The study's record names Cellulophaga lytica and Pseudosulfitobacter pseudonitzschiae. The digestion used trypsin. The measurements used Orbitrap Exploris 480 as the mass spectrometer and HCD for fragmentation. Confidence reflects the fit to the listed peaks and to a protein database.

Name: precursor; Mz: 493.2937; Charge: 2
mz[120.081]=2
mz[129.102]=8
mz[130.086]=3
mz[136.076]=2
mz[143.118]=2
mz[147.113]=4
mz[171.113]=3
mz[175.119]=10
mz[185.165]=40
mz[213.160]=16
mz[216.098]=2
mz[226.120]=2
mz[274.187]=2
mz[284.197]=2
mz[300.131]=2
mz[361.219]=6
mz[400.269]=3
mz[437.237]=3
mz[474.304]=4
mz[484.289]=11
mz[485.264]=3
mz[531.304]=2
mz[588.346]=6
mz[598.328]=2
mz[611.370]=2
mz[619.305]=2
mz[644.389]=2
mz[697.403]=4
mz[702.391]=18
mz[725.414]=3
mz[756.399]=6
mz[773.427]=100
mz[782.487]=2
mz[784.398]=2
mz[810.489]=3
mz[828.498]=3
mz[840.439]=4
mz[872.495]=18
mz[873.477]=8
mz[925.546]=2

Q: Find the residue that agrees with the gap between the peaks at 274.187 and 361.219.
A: Observed 87.032, residue mass 87.032, matched to serine (S).

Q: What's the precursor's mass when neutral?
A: From (m/z − 1.00728) × 2 we get 984.573 Da.

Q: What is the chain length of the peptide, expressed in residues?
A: Number of residues: 9.

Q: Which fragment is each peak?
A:
175.119: y1 +R
274.187: y2 +V
361.219: y3 +S
474.304: y4 +L
588.346: y5 +N
702.391: y6 +N
773.427: y7 +A
872.495: y8 +V
213.160: b2 +IV
284.197: b3 +A
756.399: y7-17
185.165: a2
484.289: prec-18(2+)
143.118: int. VA-28
171.113: int. VA
300.131: int. ANN

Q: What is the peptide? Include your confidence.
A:
* IVANNLSVR (confidence 99%)